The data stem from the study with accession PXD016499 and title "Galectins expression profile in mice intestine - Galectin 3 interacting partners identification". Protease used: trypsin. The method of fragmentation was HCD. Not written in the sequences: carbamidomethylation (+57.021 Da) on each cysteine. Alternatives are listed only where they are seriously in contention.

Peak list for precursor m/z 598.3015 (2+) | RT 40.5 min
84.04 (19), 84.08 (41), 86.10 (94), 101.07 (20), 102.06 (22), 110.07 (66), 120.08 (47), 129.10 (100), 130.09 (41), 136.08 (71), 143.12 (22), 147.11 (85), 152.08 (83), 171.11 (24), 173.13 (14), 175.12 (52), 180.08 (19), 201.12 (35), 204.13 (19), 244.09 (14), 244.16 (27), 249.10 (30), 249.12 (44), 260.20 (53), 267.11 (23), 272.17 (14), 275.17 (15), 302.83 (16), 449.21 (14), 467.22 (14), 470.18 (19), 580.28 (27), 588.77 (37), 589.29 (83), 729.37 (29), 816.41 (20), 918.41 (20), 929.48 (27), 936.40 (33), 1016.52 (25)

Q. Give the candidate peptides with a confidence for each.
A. (ac)-HSLSPEQDIK (0.85) or something unlisted (0.15)

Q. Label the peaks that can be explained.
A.
  147.11 y1
  260.20 y2
  729.37 y6
  816.41 y7
  929.48 y8
  1016.52 y9
  180.08 b1
  267.11 b2
  467.22 b4
  936.40 b8
  129.10 y1-18
  130.09 y1-17
  249.10 b2-18
  449.21 b4-18
  152.08 a1
  589.29 parent-18(2+)
  173.13 internal SL-28
  201.12 internal SL
  244.09 internal QD
  470.18 internal PEQD
  84.04 imm E-18
  84.08 imm K-17
  86.10 imm L/I
  101.07 imm Q
  102.06 imm E
  110.07 imm H

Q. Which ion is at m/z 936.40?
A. What appears at m/z 936.40 is b8, namely the first 8 residues (HSLSPEQD), charge 1+.

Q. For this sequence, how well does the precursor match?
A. Error +0.3 ppm vs. calculated m/z 598.3013.

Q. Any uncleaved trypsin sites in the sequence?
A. It has none.